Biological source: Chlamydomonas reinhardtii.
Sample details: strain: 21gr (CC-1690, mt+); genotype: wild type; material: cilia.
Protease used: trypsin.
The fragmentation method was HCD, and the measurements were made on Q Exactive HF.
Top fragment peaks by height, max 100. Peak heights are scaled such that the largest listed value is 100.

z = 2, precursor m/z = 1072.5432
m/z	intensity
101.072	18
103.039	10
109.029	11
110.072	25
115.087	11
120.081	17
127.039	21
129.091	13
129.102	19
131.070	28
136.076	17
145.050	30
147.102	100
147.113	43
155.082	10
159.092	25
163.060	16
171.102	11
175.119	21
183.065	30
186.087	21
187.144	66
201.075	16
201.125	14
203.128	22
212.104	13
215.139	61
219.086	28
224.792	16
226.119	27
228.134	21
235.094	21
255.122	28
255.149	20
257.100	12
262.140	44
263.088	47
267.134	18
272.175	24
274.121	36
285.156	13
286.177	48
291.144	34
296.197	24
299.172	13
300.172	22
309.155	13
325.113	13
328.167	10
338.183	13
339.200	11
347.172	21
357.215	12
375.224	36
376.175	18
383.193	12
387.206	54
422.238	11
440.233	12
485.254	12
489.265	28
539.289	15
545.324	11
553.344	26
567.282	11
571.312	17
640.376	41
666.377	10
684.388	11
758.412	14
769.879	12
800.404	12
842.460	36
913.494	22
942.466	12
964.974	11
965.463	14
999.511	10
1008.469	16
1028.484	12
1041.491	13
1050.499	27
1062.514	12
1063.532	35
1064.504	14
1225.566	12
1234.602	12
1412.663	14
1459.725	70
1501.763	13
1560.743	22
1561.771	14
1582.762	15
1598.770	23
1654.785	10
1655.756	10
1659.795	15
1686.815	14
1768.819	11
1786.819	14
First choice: WLGQVTPQTASYGDSPPALR, very high, 99%
Mods: none; Elemental formula: C96H146N26O30; Precursor error: +0.9 ppm; Share of listed intensity explained: 18%; Cleavages seen: 10 of 19; From protein: EF-hand domain-containing protein (CHLRE_13g604050v5, A0A2K3D1D4); Protein's organism: Chlamydomonas reinhardtii; Order not fixed by the main ion series: W1-L2, G3-Q4, P7-Q8, S11-D14, P16-L19
Peak annotations: 1459.725: y14; 640.376: y6; 1063.532: precursor-H2O++; 553.344: y5; 159.092: Imm-W; 272.175: a2; 300.172: b2; 1560.743: y15; 175.119: y1; 101.072: Imm-Q; 136.076: Imm-Y; 1234.602: y12; 485.254: b4; 1062.514: y10; 1768.819: b17-NH3; 567.282: y11++